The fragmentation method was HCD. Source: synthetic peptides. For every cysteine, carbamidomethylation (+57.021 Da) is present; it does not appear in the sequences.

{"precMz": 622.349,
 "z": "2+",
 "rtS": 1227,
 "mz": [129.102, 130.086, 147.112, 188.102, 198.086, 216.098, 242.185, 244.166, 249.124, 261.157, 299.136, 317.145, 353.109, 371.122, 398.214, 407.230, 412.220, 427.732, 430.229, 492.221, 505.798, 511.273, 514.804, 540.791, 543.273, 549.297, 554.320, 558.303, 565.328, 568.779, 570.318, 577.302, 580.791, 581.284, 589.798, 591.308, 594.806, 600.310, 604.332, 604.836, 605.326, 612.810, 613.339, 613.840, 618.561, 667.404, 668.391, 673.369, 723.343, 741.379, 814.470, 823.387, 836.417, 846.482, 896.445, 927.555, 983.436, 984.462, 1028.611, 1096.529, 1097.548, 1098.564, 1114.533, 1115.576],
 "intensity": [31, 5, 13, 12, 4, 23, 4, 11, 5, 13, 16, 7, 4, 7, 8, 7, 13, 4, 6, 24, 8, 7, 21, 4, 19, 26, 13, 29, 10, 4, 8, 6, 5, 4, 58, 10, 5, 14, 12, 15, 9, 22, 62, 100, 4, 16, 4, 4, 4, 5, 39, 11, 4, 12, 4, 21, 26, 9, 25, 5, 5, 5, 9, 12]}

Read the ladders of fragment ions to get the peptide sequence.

Converting the precursor at m/z 622.349 (2+) to neutral mass gives 1242.683 Da.

The y ladder begins at 19.018 (water plus a proton) and is read from the C-terminus:
y1 147.112: +128.094 = K
y2 261.157: +114.045 = N
y3 398.214: +137.057 = H
y4 554.320: +156.106 = R
y5 667.404: +113.084 = L/I
y6 814.470: +147.066 = F
y7 927.555: +113.085 = L/I
y8 1028.611: +101.056 = T
MH+ minus the last y ion: 215.08 = a mass that would fit N + T, or Q + S

The b-ion series, read from the N-terminus, with a start of 1.007 (one proton):
b2 216.098: +215.091 = a mass that would fit N + T, or Q + S
b3 317.145: +101.047 = T
b4 430.229: +113.084 = L/I
b5 577.302: +147.073 = F
b7 846.482: +269.180 = a mass that would fit L/I + R
Spacing between the final b ion and MH+ minus water: 379.20 = unidentified residues

These singly charged ions give only part of the sequence: [215.091]TLFLRHNK. L stands for leucine or isoleucine, which have the same mass.

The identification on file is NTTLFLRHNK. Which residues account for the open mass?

215.091: NT, 215.091 by calculation
Total: 1242.683 Da calculated, 1242.683 Da from the precursor.

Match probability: 0.99
Peaks accounted for:
precursor-NH3^2: 613.840
precursor-H2O^2: 613.339
y6: 814.470
y1-H2O: 129.102
b9^2: 549.297
y8: 1028.611
b2: 216.098
y8^2: 514.804
y7: 927.555
b3-H2O: 299.136
y5: 667.404
y4: 554.320
y2: 261.157
y1: 147.112
b4-H2O: 412.220
b7: 846.482
a2: 188.102
y9^2: 565.328
y8-H2O^2: 505.798
y3: 398.214
b3: 317.145
b5: 577.302
b4: 430.229
y1-NH3: 130.086
b9-NH3^2: 540.791
b6-NH3: 673.369
b2-H2O: 198.086